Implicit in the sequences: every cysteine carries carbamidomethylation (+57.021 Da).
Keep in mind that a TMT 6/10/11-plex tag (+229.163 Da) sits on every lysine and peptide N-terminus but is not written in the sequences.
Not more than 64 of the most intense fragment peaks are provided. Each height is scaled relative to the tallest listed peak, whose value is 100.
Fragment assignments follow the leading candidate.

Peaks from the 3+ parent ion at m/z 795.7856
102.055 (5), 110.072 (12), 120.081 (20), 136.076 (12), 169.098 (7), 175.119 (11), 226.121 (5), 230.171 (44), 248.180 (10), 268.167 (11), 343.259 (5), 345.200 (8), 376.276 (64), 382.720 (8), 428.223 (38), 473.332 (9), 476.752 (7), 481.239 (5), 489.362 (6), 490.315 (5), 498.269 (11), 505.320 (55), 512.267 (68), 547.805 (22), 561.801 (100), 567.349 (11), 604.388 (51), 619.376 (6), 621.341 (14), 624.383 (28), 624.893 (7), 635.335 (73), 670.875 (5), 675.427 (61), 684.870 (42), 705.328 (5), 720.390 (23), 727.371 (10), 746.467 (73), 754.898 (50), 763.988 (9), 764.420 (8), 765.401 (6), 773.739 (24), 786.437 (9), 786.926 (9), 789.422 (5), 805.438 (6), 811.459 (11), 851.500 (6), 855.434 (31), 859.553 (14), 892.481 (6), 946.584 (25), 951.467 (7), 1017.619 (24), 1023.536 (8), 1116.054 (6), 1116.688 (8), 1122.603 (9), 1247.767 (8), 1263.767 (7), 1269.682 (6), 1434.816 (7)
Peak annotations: y1 +K = 376.276, y2 +E = 505.320, y3 +V = 604.388, y4 +A = 675.427, y5 +A = 746.467, y6 +L = 859.553, y7 +S = 946.584, y8 +A = 1017.619, y9 +V = 1116.688, y10 +F = 1263.767, b3 +TVH = 567.349, b4 +C = 727.371, b5 +Q = 855.434, b5 2+ = 428.223, b6 2+ +P = 476.752, b7 +A = 1023.536, b7 2+ = 512.267, b8 +V = 1122.603, b8 2+ = 561.801, b9 +F = 1269.682, b9 2+ = 635.335, b10 2+ +V = 684.870, b11 2+ +A = 720.390, b12-H2O 2+ = 754.898, int PA = 169.098, int QP = 226.121, int PAV = 268.167, Imm-E = 102.055, Imm-H = 110.072, Imm-F = 120.081, cleaved tag = 230.171
Candidates, best first:
- TVHCQPAVFVASLAAVEK | firm
Modified residues: only the fixed ones; Chemical formula: C102[13C]8H179N25[15N]2O29S; Explained intensity: 76%; Bond coverage: 15 of 17; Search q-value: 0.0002; Protein: Malonyl-CoA-acyl carrier protein transacylase (Mcat, D3ZPF2); Taxon: Rattus norvegicus; Order not shown by the fragments: T1-H3

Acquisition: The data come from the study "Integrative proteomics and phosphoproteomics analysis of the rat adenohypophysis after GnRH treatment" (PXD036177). Sample origin: Rattus norvegicus. The protease used was trypsin. The peptide ions were fragmented by HCD; the mass spectrometer was Q Exactive HF.